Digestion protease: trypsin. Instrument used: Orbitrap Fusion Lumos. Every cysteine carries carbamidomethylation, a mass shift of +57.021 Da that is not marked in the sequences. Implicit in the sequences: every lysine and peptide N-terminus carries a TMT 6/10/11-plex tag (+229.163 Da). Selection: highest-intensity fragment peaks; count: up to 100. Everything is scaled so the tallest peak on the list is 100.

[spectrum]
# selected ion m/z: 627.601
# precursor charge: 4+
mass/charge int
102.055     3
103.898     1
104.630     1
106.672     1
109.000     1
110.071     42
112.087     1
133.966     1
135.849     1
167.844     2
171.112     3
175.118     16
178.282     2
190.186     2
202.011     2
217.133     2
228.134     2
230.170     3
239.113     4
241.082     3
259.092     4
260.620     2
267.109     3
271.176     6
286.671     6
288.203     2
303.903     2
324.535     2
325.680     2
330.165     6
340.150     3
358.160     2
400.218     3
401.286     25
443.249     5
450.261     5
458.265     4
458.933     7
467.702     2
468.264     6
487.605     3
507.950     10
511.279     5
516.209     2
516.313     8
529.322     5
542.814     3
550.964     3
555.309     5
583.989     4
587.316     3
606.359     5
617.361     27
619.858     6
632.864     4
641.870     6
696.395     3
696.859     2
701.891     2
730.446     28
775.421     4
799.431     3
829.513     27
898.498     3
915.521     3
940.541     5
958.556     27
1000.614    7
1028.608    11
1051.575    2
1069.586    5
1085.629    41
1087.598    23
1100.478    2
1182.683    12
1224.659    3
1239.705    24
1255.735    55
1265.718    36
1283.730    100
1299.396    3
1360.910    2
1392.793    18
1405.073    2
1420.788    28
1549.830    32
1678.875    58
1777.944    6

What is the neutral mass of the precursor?
The calculation (m/z − 1.00728) × 4 returns 2506.375 Da.

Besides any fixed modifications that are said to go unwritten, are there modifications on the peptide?
No, none.

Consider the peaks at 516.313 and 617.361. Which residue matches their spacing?
Peak-to-peak difference 101.048; matches threonine (T), residue mass 101.048.

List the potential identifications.
GERPFVLGPTHEEVITDLIR (confidence 0.99)

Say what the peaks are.
175.12 -> y1, 288.20 -> y2, 401.29 -> y3, 516.31 -> y4, 617.36 -> y5, 730.45 -> y6, 829.51 -> y7, 958.56 -> y8, 1087.60 -> y9, 1224.66 -> y10, 286.67 -> b3(2+), 915.52 -> b6, 458.27 -> b6(2+), 1028.61 -> b7, 1085.63 -> b8, 1182.68 -> b9, 1283.73 -> b10, 1420.79 -> b11, 1549.83 -> b12, 775.42 -> b12(2+), 1678.88 -> b13, 1777.94 -> b14, 271.18 -> y2-17, 940.54 -> y8-18, 1069.59 -> y9-18, 555.31 -> b3-17, 799.43 -> b5-17, 400.22 -> b5-17(2+), 898.50 -> b6-17, 1265.72 -> b10-18, 701.89 -> b11-18(2+), 1000.61 -> a7, 1255.74 -> a10, 1392.79 -> a11, 171.11 -> int(LG), 239.11 -> int(TH), 241.08 -> int(EE-18), 259.09 -> int(EE), 267.11 -> int(HE), 330.17 -> int(ITD), 340.15 -> int(EEV-18), 358.16 -> int(EEV), 443.25 -> int(EVIT), 102.06 -> imm(E), 110.07 -> imm(H), 112.09 -> imm(R-17), 230.17 -> tag ion

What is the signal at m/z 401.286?
It is y3 at m/z 401.286: the last 3 residues (LIR), charge 1+.

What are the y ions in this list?
y1, y2, y3, y4, y5, y6, y7, y8, y9 and y10.

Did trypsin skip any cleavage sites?
Zero.